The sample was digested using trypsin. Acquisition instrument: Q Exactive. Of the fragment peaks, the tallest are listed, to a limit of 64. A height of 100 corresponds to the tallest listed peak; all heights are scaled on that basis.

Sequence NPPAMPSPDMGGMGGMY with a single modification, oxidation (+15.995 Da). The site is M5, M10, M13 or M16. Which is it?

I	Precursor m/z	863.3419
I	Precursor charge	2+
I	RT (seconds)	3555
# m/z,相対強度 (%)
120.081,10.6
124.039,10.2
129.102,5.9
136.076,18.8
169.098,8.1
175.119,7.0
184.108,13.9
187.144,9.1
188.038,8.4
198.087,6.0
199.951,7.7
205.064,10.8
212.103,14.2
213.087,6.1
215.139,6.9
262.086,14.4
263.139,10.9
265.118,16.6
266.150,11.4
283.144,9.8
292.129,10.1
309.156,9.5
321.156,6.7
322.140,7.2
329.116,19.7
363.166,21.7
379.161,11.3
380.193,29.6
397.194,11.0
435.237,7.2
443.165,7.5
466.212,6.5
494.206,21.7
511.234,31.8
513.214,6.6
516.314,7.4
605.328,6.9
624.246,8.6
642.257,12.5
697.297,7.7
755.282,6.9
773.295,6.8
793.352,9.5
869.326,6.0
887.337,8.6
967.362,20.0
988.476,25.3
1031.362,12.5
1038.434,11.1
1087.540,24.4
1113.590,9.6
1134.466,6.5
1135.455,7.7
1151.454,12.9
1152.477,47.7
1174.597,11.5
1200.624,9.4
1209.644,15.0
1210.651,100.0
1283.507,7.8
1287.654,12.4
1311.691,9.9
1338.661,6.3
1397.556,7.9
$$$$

The residue carrying it is M16: NPPAMPSPDMGGMGGM(ox)Y. Putting the modification on M16 matches y2+ at 329.116, b13+ at 1283.507 and b15+ at 1397.556; putting it on M13 does not. With the modification on M16 there is a fit to y2+ at 329.116, b10+ at 1038.434 and b12+ at 1152.477; with it on M10 there is not. y2+ at 329.116, b5+ at 511.234 and b12+ at 1152.477 can be explained by M16 but not by M5.

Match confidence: 0.99
Marked peaks:
* 1152.477 = b12+
* 511.234 = b5+
* 380.193 = b4+
* 363.166 = b4-NH3+
* 494.206 = b5-NH3+
* 967.362 = y10-CH4SO+
* 329.116 = y2+
* 136.076 = Imm-Y
* 265.118 = y2-CH4SO+
* 262.086 = GGM(ox) internal
* 212.103 = b2+
* 184.108 = a2+
* 1151.454 = y12-CH4SO+
* 1031.362 = y10+
* 266.150 = PPA internal
* 379.161 = y4-CH4SO+
* 1038.434 = b10+
* 292.129 = b3-NH3+
* 309.156 = b3+
* 624.246 = y7-CH4SO+
* 1397.556 = b15+
* 1283.507 = b13+
* 1135.455 = b12-NH3+
* 443.165 = y4+
* 322.140 = y3-CH4SO+
* 755.282 = y8-CH4SO+
* 1134.466 = b12-H2O+
Another precursor seems to contribute: FYQSLVTYEVAYSR (2+, m/z 863.42): y1+ 175.119, y8+ 988.476, y9+ 1087.540, y10+ 1200.624, y11+ 1287.654